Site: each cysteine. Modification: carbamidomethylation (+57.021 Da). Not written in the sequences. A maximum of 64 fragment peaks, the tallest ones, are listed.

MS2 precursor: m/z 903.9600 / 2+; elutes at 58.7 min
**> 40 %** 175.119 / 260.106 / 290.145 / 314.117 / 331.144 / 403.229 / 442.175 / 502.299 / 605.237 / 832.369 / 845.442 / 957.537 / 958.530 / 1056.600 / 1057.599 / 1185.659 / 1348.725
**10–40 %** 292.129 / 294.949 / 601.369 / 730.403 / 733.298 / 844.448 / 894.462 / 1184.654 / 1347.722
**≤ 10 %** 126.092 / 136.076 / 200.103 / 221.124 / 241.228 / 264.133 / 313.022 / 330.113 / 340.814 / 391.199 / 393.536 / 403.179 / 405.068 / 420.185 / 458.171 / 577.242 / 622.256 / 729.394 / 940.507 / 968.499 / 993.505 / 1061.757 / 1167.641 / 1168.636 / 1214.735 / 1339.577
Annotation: 136.076 imm. Y; 175.119 y1; 200.103 b2; 260.106 int. MQ; 264.133 int. QY-CO; 290.145 y2; 292.129 int. QY; 314.117 b3-NH3; 331.144 b3; 391.199 int. YQV; 403.229 y3; 420.185 int. QYQ; 442.175 b4-NH3; 502.299 y4; 601.369 y5; 605.237 b5-NH3; 622.256 b5; 729.394 y12-H2O(2+); 730.403 y6; 733.298 b6-NH3; 832.369 b7-NH3; 844.448 y7; 894.462 prec-H2O(2+); 940.507 y8-NH3; 957.537 y8; 1056.600 y9; 1057.599 y9 iso1; 1167.641 y10-NH3; 1168.636 y10-NH3 iso1; 1184.654 y10; 1185.659 y10 iso1; 1347.722 y11; 1348.725 y11 iso1
Best hit: QAMQYQVLNEVVIDR isolated at M+1
Reliability: 80%
Lower-ranked matches: QAMQYQ[Deamidated]VLNEVVIDR - 5%; none of these - 15%
From protein: NAD kinase (NADK, O95544); Protein positions: 276-290; Observed mass: 1805.905 Da (M+1 peak)

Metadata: The sample comes from Homo sapiens. Proteins were digested with trypsin. Note that fragmentation was by HCD.